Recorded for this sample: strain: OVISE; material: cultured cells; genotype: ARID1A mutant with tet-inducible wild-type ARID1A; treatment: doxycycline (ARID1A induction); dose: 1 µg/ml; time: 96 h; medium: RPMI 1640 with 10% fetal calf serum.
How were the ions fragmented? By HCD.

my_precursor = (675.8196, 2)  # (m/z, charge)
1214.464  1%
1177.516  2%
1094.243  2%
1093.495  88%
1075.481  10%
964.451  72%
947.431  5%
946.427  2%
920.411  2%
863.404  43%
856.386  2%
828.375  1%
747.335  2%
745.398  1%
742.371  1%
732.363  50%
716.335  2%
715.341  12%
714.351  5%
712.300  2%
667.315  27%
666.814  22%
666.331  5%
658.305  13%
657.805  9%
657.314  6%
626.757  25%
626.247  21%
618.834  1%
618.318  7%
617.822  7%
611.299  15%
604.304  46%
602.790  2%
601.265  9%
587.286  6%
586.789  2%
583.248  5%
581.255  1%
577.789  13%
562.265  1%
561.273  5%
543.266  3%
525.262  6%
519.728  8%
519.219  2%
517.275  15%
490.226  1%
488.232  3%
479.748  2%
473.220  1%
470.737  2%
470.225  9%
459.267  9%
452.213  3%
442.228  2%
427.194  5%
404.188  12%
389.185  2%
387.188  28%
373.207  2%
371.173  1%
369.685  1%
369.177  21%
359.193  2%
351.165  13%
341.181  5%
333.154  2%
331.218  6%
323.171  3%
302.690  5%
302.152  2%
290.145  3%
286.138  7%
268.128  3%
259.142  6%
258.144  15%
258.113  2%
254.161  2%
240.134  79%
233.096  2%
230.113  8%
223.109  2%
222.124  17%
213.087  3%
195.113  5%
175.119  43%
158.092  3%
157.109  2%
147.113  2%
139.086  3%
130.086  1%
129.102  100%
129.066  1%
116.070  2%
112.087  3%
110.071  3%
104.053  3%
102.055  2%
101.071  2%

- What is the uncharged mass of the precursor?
  1349.625 Da, i.e. (m/z − 1.00728) × 2.

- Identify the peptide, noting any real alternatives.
  EKETMQSLNDR
Conf.: 99%

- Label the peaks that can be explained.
  imm Q	101.071
a1	102.055
imm M	104.053
imm R-NH3	112.087
y1-H2O	157.109
y1-NH3	158.092
y1	175.119
int(TM)	233.096
b2-H2O	240.134
b2	258.144
y2	290.145
a3	359.193
b3-H2O	369.177
b3	387.188
y3	404.188
b4-H2O	470.225
b4	488.232
y4	517.275
b5-H2O	601.265
y10-NH3++	602.790
y5	604.304
y10++	611.299
precursor-H2O++	666.814
precursor-H2O++ M+1	667.315
y6-H2O	714.351
y6-NH3	715.341
y6	732.363
b6	747.335
y7	863.404
y8	964.451
y9-H2O	1075.481
y9	1093.495

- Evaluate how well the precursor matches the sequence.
  We calculate m/z 675.8195, so the error is +0.1 ppm.

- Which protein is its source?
  Keratin, type I cytoskeletal 18 (KRT18, P05783), residues 80 to 90; it is shared, with other genes numbering 1.

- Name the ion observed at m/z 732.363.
  At m/z 732.363 the ion is y6, which denotes the last 6 residues (QSLNDR), charge 1+.